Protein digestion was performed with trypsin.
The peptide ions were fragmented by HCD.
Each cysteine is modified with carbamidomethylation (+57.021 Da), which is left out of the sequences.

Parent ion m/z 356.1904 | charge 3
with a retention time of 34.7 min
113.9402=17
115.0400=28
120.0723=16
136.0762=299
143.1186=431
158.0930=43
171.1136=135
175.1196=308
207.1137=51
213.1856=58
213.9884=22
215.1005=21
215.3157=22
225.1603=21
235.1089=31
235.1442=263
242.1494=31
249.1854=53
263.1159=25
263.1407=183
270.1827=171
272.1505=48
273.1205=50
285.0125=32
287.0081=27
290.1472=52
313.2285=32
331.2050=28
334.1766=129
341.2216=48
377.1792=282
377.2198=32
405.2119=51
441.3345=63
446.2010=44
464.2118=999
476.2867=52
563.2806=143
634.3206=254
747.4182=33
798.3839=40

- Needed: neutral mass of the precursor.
  The calculation (m/z − 1.00728) × 3 returns 1065.549 Da.

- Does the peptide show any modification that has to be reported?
  No, nothing to report.

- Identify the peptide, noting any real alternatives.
  GIVYAVSSDR (firm, 99%)

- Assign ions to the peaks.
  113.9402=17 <?>
115.0400=28 <?>
120.0723=16 <?>
136.0762=299 <Imm-Y>
143.1186=431 <a2>
158.0930=43 <y1-NH3>
171.1136=135 <b2>
175.1196=308 <y1>
207.1137=51 <int. YA-CO>
213.1856=58 <?>
213.9884=22 <?>
215.1005=21 <?>
215.3157=22 <?>
225.1603=21 <?>
235.1089=31 <int. YA>
235.1442=263 <int. VY-CO>
242.1494=31 <?>
249.1854=53 <?>
263.1159=25 <?>
263.1407=183 <int. VY>
270.1827=171 <b3>
272.1505=48 <?>
273.1205=50 <y2-NH3>
285.0125=32 <?>
287.0081=27 <?>
290.1472=52 <y2>
313.2285=32 <?>
331.2050=28 <?>
334.1766=129 <int. VYA>
341.2216=48 <?>
377.1792=282 <y3>
377.2198=32 <?>
405.2119=51 <?>
441.3345=63 <?>
446.2010=44 <y4-H2O>
464.2118=999 <y4>
476.2867=52 <?>
563.2806=143 <y5>
634.3206=254 <y6>
747.4182=33 <?>
798.3839=40 <?>

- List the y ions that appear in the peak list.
  y1, y2, y3, y4, y5 and y6.